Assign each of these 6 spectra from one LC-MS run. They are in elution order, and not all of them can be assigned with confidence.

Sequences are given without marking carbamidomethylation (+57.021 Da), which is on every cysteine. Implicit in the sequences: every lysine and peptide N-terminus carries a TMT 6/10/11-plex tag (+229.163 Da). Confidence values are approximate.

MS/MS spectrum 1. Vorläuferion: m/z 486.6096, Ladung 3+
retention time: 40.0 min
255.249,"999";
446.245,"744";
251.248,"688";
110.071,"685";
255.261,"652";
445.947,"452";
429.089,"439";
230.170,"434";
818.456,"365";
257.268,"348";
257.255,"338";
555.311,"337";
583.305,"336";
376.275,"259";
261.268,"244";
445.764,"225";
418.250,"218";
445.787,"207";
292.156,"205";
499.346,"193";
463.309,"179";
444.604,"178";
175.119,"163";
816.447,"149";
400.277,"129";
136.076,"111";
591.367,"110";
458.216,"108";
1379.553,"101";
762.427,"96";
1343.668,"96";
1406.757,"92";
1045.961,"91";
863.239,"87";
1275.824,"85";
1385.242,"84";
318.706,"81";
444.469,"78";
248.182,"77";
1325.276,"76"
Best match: SEHLGNQSK - strong, 85%
Marked peaks: 110.07 = Imm-H, 230.17 = whole tag, 292.16 = b3++, 376.28 = y1, 418.25 = a2, 446.25 = b2, 463.31 = y2, 555.31 = a3, 583.31 = b3, 591.37 = y3, 762.43 = y5

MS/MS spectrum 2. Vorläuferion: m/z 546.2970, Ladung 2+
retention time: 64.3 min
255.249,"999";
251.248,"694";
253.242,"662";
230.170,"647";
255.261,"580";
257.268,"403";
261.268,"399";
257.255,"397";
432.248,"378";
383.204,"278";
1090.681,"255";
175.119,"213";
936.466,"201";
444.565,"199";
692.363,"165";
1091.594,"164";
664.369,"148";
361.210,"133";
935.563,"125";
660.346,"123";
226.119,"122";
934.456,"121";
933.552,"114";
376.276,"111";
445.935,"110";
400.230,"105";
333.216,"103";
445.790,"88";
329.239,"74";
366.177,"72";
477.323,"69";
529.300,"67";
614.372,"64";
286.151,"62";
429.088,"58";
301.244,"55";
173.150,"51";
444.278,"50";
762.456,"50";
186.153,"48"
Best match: MAPYPQR - moderate, 70%
Marked peaks: 175.12 = y1, 230.17 = whole tag, 286.15 = y2-NH3, 333.22 = a1, 361.21 = b1, 383.20 = y3-NH3, 400.23 = y3, 432.25 = b2, 529.30 = b3, 660.35 = y5, 664.37 = a4, 692.36 = b4

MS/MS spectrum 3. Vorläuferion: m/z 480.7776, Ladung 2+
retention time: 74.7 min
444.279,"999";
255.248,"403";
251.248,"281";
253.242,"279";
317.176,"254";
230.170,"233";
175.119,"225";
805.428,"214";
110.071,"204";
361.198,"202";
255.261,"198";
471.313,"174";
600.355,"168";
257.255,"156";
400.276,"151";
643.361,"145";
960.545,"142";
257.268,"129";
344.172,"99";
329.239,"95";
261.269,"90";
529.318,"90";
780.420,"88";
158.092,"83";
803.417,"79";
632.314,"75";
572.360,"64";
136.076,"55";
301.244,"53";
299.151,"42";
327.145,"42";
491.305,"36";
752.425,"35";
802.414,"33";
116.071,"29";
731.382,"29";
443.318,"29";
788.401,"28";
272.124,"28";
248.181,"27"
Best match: VAASNNR - weak, 55%
Marked peaks: 158.09 = y1-NH3, 175.12 = y1, 230.17 = whole tag, 301.24 = a1, 329.24 = b1, 400.28 = b2, 443.32 = a3, 471.31 = b3, 632.31 = y6, 960.55 = parent

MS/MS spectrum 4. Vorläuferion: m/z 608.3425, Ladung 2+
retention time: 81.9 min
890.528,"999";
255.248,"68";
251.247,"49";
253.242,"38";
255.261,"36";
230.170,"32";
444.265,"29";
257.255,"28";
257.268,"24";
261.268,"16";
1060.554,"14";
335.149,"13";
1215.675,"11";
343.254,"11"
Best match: not identified

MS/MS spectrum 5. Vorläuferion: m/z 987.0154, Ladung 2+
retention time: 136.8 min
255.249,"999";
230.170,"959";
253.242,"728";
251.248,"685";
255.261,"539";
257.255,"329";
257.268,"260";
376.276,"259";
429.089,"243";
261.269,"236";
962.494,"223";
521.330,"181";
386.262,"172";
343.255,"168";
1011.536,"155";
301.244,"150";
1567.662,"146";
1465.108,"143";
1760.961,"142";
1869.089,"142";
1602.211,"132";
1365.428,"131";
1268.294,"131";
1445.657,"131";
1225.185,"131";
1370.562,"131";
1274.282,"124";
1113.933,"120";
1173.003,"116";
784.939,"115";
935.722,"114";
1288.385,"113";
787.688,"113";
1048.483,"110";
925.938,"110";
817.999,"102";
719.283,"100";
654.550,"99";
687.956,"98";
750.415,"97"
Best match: VGYFSLDPDSTADK - weak, 45%
Marked peaks: 230.17 = whole tag, 301.24 = a1, 376.28 = y1, 386.26 = b2, 521.33 = a3, 750.42 = y5, 962.49 = y7, 1011.54 = b7

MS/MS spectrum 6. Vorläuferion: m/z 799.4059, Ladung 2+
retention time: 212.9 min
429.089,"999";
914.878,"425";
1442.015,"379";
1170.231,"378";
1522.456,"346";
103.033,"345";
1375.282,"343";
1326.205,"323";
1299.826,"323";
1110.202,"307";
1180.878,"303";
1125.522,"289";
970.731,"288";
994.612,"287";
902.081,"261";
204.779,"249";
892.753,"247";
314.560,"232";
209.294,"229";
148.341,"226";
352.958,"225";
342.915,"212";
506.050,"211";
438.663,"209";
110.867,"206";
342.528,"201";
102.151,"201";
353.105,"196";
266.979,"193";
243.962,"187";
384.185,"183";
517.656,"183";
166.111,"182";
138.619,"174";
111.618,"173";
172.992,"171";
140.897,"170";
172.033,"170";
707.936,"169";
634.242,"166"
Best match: not identified

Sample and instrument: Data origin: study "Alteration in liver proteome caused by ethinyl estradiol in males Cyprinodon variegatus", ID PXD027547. The sample under study is from Cyprinodon variegatus. The enzyme used for digestion was trypsin. Measured on LTQ Orbitrap Elite.